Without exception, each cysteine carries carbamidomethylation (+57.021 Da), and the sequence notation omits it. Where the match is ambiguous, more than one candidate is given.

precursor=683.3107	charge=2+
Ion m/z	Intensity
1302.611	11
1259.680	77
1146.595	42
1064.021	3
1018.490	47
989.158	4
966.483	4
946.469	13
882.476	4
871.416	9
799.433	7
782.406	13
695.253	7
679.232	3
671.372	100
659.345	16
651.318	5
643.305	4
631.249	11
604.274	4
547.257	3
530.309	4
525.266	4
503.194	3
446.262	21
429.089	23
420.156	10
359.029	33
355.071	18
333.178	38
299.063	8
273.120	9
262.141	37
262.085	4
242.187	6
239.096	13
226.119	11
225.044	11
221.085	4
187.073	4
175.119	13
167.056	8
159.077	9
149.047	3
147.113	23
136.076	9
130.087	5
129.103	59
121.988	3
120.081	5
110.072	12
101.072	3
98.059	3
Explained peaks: {"y1": 147.113, "y2": 262.141, "y3": 333.178, "y4": 446.262, "y6": 671.372, "y7": 799.433, "y8": 946.469, "y9++": 547.257, "y10++": 604.274, "b2": 159.077, "b3": 273.120, "b4": 420.156, "b6": 695.253, "y1-H2O": 129.103, "y1-NH3": 130.087, "y7-NH3": 782.406, "y8-CH4SO": 882.476, "b5-CH4SO": 503.194, "b6-CH4SO": 631.249, "p-CH4SO++": 651.318, "internal-PQLAD": 525.266, "Q immonium": 101.072}
Best candidate: TGNM[Oxidation]M[Oxidation]QPQLADK (prob. 99%)
Modified residues: oxidation on M4 and oxidation on M5; Theoretical neutral mass: 1364.6064 Da; Matched intensity: 49%; Bond coverage: 9 of 11; Source protein: Valine--tRNA ligase (valS, A0A7H8UDD4); Taxon: Enterobacter cloacae

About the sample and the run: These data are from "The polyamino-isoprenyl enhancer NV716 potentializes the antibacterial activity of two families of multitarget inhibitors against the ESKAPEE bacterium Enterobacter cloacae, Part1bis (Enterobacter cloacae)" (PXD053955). Source organism: Enterobacter cloacae. Sample conditions: strain: ATCC 23355; material: cell lysate; extract: streptavidin enrichment of click-labelled proteins. The protein sample was treated with trypsin for digestion. Spectra from Q Exactive Plus. Fragment peaks have been charge-reduced to 1+ wherever their charge could be determined.